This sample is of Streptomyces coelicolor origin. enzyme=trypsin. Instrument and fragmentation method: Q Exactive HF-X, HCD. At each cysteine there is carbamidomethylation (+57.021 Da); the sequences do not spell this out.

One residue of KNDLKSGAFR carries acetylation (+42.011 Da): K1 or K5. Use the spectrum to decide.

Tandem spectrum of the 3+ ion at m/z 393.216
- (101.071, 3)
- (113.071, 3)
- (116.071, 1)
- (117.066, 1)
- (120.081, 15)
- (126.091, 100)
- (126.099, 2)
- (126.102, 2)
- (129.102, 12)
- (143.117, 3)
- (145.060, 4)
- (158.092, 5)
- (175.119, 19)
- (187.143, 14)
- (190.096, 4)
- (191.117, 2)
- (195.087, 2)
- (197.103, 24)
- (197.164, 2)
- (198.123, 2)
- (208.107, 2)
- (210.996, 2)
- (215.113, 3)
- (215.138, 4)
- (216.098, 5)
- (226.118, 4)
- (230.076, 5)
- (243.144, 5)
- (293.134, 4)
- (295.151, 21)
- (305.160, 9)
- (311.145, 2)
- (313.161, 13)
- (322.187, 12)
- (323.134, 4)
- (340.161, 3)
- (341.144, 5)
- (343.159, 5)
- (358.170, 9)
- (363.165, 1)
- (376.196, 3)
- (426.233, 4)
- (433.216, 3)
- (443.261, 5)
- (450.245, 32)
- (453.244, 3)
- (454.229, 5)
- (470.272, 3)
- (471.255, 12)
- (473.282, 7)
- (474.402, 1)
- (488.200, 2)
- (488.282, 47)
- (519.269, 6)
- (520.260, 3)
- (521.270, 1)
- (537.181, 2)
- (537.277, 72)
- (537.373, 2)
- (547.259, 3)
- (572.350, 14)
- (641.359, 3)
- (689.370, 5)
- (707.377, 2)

The answer is K5, corresponding to KNDLK[+42.0106]SGAFR. A modification at K5 accounts for b2 at 243.144, b3 at 358.170 and b4 at 471.255, whereas one at K1 does not.

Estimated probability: 99%
Fragment assignments:
113.071 → b2-H2O(2+)
117.066 → internal SG-CO
120.081 → F immonium
126.091 → K(ac)-NH3 immonium
143.117 → K(ac) immonium
145.060 → internal SG
158.092 → y1-NH3
175.119 → y1
216.098 → internal SGA
226.118 → b2-NH3
230.076 → internal ND
243.144 → b2
305.160 → y2-NH3
322.187 → y2
340.161 → b3-H2O
341.144 → b3-NH3
343.159 → internal NDL
358.170 → b3
363.165 → internal SGAF
376.196 → y3-NH3
433.216 → y4-NH3
443.261 → a4
450.245 → y4
453.244 → b4-H2O
454.229 → b4-NH3
471.255 → b4
519.269 → y5-H2O
537.277 → y5
641.359 → b5
689.370 → y6-H2O
707.377 → y6